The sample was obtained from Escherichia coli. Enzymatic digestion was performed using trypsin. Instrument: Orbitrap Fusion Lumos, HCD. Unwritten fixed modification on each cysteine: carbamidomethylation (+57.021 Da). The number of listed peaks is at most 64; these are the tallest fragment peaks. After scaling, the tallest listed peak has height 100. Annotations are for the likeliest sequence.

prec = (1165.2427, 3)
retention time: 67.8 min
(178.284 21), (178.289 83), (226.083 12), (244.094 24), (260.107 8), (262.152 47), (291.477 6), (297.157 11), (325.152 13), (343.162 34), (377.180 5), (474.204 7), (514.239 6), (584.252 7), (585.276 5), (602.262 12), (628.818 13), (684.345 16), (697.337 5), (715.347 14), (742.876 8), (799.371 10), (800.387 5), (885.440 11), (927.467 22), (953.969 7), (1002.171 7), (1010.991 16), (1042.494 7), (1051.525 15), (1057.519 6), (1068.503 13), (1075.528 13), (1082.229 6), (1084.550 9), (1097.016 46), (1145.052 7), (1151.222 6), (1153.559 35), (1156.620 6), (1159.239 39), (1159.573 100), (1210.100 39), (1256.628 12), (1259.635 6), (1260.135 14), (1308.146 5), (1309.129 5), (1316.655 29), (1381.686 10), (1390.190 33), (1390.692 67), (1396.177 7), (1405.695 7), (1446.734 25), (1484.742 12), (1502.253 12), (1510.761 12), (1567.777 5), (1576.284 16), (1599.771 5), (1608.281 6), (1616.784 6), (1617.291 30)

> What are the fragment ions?
y2 262.152
y3 377.180
y4 514.239
y5 585.276
y6 684.345
y7 799.371
y8 927.467
y9 1042.494
y11 1256.628
y11++ 628.818
y13 1484.742
y13++ 742.876
y14 1599.771
y14++ 800.387
y16++ 885.440
y17++ 953.969
y18++ 1010.991
y19++ 1068.503
y20++ 1097.016
y21++ 1153.559
y22++ 1210.100
y23++ 1259.635
y24++ 1316.655
y25++ 1390.190
y26++ 1446.734
y27++ 1510.761
y28++ 1576.284
b2 244.094
b3 343.162
b4 474.204
b5 602.262
b6 715.347
b9 1075.528
b25++ 1405.695
b29++ 1616.784
y21-NH3++ 1145.052
y24-NH3++ 1308.146
y25-NH3++ 1381.686
y27-NH3++ 1502.253
y28-NH3++ 1567.777
y29-NH3++ 1617.291
b2-H2O 226.083
b3-H2O 325.152
b5-H2O 584.252
b6-H2O 697.337
b9-H2O 1057.519
b29-NH3++ 1608.281
parent-H2O+++ 1159.239
parent-NH3+++ 1159.573
MQ internal 260.107
y23++ isotope 1260.135
y25++ isotope 1390.692

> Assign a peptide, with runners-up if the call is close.
ENVMQLFNVLLGDNHGLDIDTLDKDVAHDSR
How sure: 99%
Next best: n/a

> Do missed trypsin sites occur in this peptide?
The missed-cleavage count is 1, with no cut after K24.